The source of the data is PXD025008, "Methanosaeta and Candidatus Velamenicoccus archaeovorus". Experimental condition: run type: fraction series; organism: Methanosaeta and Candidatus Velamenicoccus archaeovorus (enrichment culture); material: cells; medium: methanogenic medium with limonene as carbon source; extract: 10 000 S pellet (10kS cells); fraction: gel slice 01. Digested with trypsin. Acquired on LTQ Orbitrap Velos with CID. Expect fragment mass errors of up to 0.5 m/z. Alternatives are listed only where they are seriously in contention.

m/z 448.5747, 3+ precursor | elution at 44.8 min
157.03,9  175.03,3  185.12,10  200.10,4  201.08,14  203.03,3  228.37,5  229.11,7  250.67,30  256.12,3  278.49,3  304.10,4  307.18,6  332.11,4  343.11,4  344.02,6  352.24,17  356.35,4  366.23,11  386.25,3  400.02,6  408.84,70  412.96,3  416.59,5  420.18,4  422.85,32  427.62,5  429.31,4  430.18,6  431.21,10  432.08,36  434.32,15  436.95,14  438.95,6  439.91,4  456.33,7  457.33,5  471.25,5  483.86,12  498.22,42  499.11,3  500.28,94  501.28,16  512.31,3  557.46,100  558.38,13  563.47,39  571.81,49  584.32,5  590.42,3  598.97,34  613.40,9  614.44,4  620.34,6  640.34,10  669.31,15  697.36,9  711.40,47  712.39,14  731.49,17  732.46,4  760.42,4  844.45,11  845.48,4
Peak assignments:
ion	m/z
y4	500.28
y4^2+	250.67
y5	613.40
y5^2+	307.18
y6	760.42
y9^2+	563.47
y10^2+	598.97
b5	584.32
b6	731.49
b6^2+	366.23
b7	844.45
b7^2+	422.85
y3-NH3	386.25
b2-H2O	201.08
y4 iso1	501.28
y5 iso1	614.44
b6 iso1	732.46
b7 iso1	845.48
ID: FADHLFLPQQK
Estimated confidence: 99%
Mods: none; Monoisotopic mass: 1342.7034 Da; Intensity explained: 35%; Observed mass: 1342.702 Da